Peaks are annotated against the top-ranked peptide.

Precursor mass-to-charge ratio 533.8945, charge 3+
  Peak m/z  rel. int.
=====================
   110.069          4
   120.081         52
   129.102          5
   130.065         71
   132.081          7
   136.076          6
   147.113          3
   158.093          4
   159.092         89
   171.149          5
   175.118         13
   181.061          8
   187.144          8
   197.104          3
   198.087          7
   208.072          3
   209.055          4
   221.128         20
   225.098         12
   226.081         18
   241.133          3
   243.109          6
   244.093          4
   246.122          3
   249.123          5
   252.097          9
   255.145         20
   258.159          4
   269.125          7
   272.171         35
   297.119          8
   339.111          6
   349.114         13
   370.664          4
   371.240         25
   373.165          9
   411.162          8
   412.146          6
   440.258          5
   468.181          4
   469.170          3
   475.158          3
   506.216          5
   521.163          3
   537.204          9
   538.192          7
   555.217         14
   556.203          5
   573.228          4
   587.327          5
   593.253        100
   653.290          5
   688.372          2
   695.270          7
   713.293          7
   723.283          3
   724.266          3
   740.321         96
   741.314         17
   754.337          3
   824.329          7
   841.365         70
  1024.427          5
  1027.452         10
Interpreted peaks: y1 +R = 175.118; y2 +P = 272.171; y3 +V = 371.240; y4 +C[Cysteinyl] = 593.253; y5 +F = 740.321; y5++ = 370.664; y6 +T = 841.365; y7 +W = 1027.452; b2 +QN = 243.109; b6 = 573.228; y1-NH3 = 158.093; y2-NH3 = 255.145; b2-H2O = 225.098; b2-NH3 = 226.081; b3-NH3 = 297.119; b4-H2O = 411.162; b4-NH3 = 412.146; b5-H2O = 468.181; b5-NH3 = 469.170; b6-H2O = 555.217; b6-NH3 = 556.203; int. TF-CO = 221.128; int. ADG = 244.093; int. TF = 249.123; Imm-F = 120.081; Imm-W = 159.092
Putative IDs:
  QNADGSWTFC[Cysteinyl]VPR (prob. 90%)
Bonds covered: 8 of 12
From protein: FAD dependent oxidoreductase domain-containing protein (SMACR_02862, A0A8S8ZS38)
Species: Sordaria macrospora
Precursor neutral mass: 1598.662 Da
Stretches of unproven order: Q1-N2, A3-S6

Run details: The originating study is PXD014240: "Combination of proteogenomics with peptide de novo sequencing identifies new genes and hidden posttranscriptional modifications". The sample derives from Sordaria macrospora. Recorded for this sample: strain: R19027 (wild type); genotype: wild type; genome: PRJNA391581; material: mycelium; time: 7 days; medium: BMM liquid medium; method: trypsin digestion, pH 8. Digestion enzyme: trypsin.